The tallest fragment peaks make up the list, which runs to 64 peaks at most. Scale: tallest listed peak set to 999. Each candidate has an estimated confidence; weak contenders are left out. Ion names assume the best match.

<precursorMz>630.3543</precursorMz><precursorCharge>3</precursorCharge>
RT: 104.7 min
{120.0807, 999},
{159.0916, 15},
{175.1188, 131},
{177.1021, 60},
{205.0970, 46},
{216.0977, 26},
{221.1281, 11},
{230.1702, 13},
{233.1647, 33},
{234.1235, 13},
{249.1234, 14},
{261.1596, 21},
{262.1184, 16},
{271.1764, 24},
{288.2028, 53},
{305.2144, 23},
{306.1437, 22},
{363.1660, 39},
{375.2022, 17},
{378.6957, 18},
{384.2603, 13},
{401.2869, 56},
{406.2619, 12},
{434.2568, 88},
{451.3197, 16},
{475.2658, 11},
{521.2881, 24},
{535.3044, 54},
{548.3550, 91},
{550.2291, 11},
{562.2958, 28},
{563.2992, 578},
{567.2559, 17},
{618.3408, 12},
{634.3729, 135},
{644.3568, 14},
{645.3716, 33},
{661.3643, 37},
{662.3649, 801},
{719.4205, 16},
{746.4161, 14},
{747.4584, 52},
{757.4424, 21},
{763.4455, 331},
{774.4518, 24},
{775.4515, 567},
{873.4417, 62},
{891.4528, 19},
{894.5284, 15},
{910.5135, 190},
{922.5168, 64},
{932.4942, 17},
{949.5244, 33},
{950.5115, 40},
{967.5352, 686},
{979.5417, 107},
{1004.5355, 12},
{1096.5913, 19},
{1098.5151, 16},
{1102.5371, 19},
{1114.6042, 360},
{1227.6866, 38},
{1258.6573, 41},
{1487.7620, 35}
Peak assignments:
mz,ion
120.0807,imm(F)
662.3649,b3+
967.5352,y8+
563.2992,b2+
775.4515,b4+
1114.6042,y9+
763.4455,y6+
910.5135,y7+
634.3729,a3+
175.1188,y1+
979.5417,b6+
548.3550,y4+
434.2568,b1+
922.5168,b5+
177.1021,internal-FG-CO
401.2869,y3+
535.3044,a2+
288.2028,y2+
747.4584,a4+
205.0970,internal-FG
950.5115,y8-NH3+
363.1660,internal-FTN
1227.6866,y10+
645.3716,y5-NH3+
233.1647,internal-LF-CO
949.5244,y8-H2O+
216.0977,internal-TN
271.1764,y2-NH3+
305.2144,tag ion
306.1437,internal-GFT
261.1596,internal-LF
757.4424,b4-H2O+
1096.5913,y9-H2O+
375.2022,internal-NFL
262.1184,internal-NF
894.5284,a5+
746.4161,y6-NH3+
644.3568,b3-H2O+
249.1234,internal-FT
234.1235,internal-NF-CO
384.2603,y3-NH3+
406.2619,a1+
221.1281,internal-FT-CO
475.2658,y8-H2O++
Rank 1: [+304.2071]-EEVLFGFTNFLLR
Chance of being right: 99%
Modified residues: a TMTpro tag on the N-terminus
Elemental formula: C84[13C]7H138N18[15N]2O23
Precursor error: -0.5 ppm
Bonds covered: 11 of 12
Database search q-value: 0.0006
Neutral mass: 1888.041 Da
Order taken from the database: T8-N9

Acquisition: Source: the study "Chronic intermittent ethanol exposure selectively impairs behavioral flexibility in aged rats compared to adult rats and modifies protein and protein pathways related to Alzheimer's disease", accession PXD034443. Derived from Rattus norvegicus. Conditions of this sample: material: hippocampus; time: aged (70 weeks old at start); tmt mix: ethanol gavage and water gavage rats; fraction: 19. Proteins were subjected to digestion with trypsin. Measured on Q Exactive HF.